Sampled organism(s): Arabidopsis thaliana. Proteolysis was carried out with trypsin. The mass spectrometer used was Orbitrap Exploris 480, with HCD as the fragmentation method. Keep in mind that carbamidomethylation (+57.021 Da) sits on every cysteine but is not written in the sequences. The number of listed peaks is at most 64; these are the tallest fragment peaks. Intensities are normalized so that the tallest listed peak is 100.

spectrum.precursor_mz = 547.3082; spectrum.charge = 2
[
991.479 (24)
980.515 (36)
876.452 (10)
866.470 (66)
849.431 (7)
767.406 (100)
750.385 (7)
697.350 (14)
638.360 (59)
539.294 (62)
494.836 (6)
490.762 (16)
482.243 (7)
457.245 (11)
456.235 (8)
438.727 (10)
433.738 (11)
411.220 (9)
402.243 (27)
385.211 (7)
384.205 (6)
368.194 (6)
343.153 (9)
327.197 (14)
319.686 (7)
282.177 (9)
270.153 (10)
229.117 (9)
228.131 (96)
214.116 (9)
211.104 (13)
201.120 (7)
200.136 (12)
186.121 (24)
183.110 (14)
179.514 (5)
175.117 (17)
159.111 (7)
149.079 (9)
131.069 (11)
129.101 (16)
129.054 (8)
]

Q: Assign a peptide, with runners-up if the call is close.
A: INVEVHNIR 0.99

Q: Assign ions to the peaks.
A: 175.117: y1, 186.121: int. NV-CO, 200.136: a2, 201.120: int. VE-CO, 211.104: b2-NH3, 214.116: int. NV, 228.131: b2, 229.117: int. VE, 270.153: y4++, 319.686: y5++, 327.197: b3, 384.205: y6++, 385.211: y3-NH3, 402.243: y3, 433.738: y7++, 456.235: b4, 482.243: y8-NH3++, 490.762: y8++, 539.294: y4, 638.360: y5, 750.385: y6-NH3, 767.406: y6, 849.431: y7-NH3, 866.470: y7, 980.515: y8

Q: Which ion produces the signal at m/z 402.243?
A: The m/z 402.243 peak is y3, meaning the last 3 residues (NIR), charge 1+.